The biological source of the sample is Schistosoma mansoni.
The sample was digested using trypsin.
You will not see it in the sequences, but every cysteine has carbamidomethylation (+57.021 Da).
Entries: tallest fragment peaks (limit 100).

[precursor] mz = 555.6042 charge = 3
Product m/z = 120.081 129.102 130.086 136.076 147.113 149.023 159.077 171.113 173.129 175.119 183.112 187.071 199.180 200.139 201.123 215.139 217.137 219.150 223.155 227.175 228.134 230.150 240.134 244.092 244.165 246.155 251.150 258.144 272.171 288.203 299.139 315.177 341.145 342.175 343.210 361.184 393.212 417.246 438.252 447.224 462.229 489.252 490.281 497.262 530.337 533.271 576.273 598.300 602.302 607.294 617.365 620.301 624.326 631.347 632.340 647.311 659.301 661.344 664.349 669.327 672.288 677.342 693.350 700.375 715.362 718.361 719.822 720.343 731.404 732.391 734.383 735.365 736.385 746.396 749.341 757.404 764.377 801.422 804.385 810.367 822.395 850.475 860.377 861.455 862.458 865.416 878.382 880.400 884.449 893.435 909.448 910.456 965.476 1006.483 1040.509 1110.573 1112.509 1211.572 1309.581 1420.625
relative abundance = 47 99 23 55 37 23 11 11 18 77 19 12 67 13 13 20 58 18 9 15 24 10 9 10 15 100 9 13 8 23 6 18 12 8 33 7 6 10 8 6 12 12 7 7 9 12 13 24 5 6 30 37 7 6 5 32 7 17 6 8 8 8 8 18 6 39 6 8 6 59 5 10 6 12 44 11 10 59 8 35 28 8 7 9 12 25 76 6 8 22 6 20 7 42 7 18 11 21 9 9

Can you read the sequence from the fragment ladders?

Taking the precursor at m/z 555.6042 with its charge of 3+, we get a neutral mass of 1663.791 Da.

Beginning at water plus a proton (19.018), read the y ions from the C-terminus:
y1 175.119: +156.101 = R
y2 246.155: +71.036 = A
y3 361.184: +115.029 = D
y4 462.229: +101.045 = T
y5 533.271: +71.042 = A
y6 620.301: +87.030 = S
y7 749.341: +129.040 = E
y8 878.382: +129.041 = E
y9 1006.483: +128.101 = K
y? 1309.581: +303.098 = an unassigned stretch
End of the y ladder to MH+: 355.22 = an unassigned stretch

Combined: (355.22 Da)(303.098 Da)KEESATDAR. These steps give only the mass of each gap.

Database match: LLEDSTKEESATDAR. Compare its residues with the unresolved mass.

Gap 355.22 -> LLE (355.211)
Gap 303.098 -> DST (303.107)
Total: 1663.790 Da calculated, 1663.791 Da from the precursor.

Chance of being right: 99%
Labelled peaks: 175.119: y1; 199.180: a2; 227.175: b2; 246.155: y2; 361.184: y3; 462.229: y4; 533.271: y5; 602.302: b11 2+; 620.301: y6; 719.822: y13 2+; 749.341: y7; 860.377: y8-H2O; 878.382: y8; 1006.483: y9; 1309.581: y12; 1420.625: y13-H2O